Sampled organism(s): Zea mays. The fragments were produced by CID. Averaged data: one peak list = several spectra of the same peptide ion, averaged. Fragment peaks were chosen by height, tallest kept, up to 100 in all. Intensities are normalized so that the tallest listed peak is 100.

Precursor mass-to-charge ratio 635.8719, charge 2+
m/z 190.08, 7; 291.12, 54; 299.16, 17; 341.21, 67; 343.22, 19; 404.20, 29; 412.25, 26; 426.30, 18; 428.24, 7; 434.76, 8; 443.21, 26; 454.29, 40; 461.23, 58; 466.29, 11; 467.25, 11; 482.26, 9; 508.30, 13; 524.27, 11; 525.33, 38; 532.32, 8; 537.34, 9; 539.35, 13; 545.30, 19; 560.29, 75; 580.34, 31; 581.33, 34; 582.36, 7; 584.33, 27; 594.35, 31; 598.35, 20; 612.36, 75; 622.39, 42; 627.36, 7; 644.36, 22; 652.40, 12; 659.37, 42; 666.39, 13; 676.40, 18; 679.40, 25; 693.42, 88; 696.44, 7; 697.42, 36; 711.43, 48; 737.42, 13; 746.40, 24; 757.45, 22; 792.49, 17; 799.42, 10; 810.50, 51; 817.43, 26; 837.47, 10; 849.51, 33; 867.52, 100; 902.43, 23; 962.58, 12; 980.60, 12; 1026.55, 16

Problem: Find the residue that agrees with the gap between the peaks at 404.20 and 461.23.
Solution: Observed 57.03, residue mass 57.02, matched to glycine (G).

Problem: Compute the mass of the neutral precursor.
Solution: Take the m/z, subtract 1.00728, multiply what remains by 2, and you get 1269.729 Da.

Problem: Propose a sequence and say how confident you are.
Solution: IINIASVVGLTGN
Probability correct: 0.99

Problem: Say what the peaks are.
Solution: y2 190.08, y3 291.12, internal NIA 299.16, b3 341.21, y4 404.20, internal INIA 412.25, a4 426.30, y5-H2O 443.21, b4 454.29, y5 461.23, b5-NH3 508.30, b5 525.33, y6 560.29, b6-H2O 594.35, b6 612.36, parent-NH3++ 627.36, y7 659.37, b7-H2O 693.42, b7 711.43, y8 746.40, b8-H2O 792.49, y9-H2O 799.42, b8 810.50, y9 817.43, b9-H2O 849.51, b9 867.52, b10-H2O 962.58, b10 980.60, y11-H2O 1026.55

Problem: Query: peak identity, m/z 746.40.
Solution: m/z 746.40 corresponds to y8, i.e. the last 8 residues (SVVGLTGN), charge 1+.

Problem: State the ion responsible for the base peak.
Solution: m/z 867.52 = b9; the first 9 residues (IINIASVVG), charge 1+.

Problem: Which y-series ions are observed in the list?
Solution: y2, y3, y4, y5, y6, y7, y8 and y9.